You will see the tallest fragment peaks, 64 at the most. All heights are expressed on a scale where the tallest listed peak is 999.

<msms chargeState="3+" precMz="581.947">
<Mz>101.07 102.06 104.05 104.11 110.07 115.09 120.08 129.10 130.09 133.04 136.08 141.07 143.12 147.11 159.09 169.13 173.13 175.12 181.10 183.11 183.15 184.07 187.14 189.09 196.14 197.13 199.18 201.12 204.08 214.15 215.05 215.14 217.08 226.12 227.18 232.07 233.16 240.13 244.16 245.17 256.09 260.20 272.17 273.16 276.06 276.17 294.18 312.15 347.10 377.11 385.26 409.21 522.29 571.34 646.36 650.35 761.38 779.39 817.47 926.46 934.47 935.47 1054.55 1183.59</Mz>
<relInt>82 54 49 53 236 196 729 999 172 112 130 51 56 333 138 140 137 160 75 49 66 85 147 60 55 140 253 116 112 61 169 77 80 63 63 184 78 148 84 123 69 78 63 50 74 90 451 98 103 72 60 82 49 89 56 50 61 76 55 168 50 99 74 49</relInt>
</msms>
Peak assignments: [(101.07, "imm Q"), (102.06, "imm E"), (120.08, "imm F"), (129.10, "y1-H2O"), (130.09, "y1-NH3"), (133.04, "imm C(cam)"), (147.11, "y1"), (204.08, "a2"), (232.07, "b2"), (276.17, "y2-H2O"), (294.18, "y2"), (347.10, "b3"), (377.11, "int. C[Carbamidomethyl]DT"), (409.21, "y3"), (522.29, "y4"), (650.35, "y5"), (761.38, "y6-H2O"), (779.39, "y6"), (926.46, "y7"), (1054.55, "y8"), (1183.59, "y9")]
Potential peptides:
* AC[Carbamidomethyl]DTIEKFEQLDFK | 99%
PTMs: carbamidomethylation on C2 | Formula: C77H118N18O26S | Calculated monoisotopic mass: 1742.8185 Da | Backbone bonds with an ion: 11 of 13 | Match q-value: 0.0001 | Source protein: Nonsense-mediated mRNA decay protein (NCU01939, Q7SDN4) | Location: 489-502 | Protein's organism: Neurospora crassa | Neutral mass: 1742.819 Da

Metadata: Source organism: Neurospora crassa. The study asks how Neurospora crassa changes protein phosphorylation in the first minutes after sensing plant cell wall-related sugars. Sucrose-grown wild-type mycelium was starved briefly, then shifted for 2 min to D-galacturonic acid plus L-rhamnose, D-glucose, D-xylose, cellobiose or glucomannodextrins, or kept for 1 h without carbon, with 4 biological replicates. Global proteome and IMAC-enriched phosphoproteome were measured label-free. Experimental condition: strain: FGSC 2489; genotype: wild type; medium: Vogel's salts, pre-grown on 2% sucrose; treatment: glucomannodextrins; dose: 2 mM; time: 2 minute. The peptides come from proteins digested with trypsin. The instrument used was Q Exactive.